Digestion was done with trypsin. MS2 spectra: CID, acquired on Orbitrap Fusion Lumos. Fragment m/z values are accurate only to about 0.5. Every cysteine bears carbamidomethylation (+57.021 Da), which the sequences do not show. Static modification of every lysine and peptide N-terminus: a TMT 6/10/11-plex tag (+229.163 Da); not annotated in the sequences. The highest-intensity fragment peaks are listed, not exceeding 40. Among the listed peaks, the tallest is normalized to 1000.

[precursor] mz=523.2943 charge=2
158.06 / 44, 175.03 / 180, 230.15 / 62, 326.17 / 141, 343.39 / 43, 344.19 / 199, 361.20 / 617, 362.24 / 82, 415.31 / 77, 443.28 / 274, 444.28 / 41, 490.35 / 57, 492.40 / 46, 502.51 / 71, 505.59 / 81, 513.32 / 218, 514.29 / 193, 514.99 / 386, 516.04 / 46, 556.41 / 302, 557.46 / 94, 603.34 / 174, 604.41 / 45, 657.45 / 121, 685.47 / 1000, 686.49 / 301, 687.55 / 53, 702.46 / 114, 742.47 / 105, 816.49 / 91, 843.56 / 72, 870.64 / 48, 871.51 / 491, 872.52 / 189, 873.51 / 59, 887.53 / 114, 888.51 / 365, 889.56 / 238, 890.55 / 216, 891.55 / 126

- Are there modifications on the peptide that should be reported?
  No, none.

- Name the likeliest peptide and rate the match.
  NVLEGER [99%]

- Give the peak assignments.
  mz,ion
158.06,y1-17
175.03,y1
344.19,b1
361.20,y3
362.24,y3 M+1
415.31,a2
443.28,b2
444.28,b2 M+1
490.35,y4
556.41,b3
557.46,b3 M+1
603.34,y5
604.41,y5 M+1
657.45,a4
685.47,b4
686.49,b4 M+1
702.46,y6
742.47,b5
843.56,a6
871.51,b6
872.52,b6 M+1

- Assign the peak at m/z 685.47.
  It is b4 at m/z 685.47: the first 4 residues (NVLE), charge 1+.

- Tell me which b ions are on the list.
  b1, b2, b3, b4, b5 and b6.